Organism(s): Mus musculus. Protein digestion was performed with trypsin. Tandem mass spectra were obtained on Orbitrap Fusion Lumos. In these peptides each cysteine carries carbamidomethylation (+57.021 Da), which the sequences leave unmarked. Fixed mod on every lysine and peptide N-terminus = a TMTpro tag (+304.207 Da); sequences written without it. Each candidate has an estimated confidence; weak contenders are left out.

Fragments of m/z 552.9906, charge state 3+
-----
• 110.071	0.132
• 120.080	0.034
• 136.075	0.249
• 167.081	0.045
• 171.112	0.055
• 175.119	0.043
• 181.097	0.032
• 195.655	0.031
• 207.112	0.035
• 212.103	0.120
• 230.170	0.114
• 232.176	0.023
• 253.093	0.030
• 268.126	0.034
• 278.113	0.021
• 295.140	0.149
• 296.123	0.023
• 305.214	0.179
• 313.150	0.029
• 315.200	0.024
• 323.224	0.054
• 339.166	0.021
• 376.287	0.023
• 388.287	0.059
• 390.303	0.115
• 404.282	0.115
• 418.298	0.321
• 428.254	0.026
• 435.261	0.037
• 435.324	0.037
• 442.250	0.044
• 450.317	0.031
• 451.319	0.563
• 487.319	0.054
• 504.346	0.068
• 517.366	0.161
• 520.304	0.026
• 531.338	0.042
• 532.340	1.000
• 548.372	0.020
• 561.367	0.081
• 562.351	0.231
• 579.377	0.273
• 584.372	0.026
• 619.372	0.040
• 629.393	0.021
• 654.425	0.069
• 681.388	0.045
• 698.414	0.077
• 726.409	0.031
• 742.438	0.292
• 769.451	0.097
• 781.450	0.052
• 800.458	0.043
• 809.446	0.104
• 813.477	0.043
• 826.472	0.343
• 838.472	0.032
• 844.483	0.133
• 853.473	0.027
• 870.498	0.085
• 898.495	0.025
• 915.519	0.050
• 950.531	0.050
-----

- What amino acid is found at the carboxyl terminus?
  Lysine, written K.

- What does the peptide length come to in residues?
  The peptide has 9 residues.

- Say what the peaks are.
  y1 = 451.319, y2 = 579.377, y3 = 742.438, y4 = 813.477, b1 = 418.298, b2 = 532.340, b3 = 629.393, b5 = 844.483, b6 = 915.519, y2-18 = 561.367, y2-17 = 562.351, b4-17 = 726.409, b5-18 = 826.472, b6-17 = 898.495, a1 = 390.303, a2 = 504.346, NP internal = 212.103, PNT-18 internal = 295.140, PNT internal = 313.150, Imm-Y = 136.075, intact tag = 305.214

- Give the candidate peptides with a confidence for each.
  INPNTAYQK
Estimated confidence: almost certain

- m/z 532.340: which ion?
  The ion b2 gives the peak at m/z 532.340; it corresponds to the first 2 residues (IN), charge 1+.

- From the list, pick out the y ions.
  y1, y2, y3 and y4.

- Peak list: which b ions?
  b1, b2, b3, b5 and b6.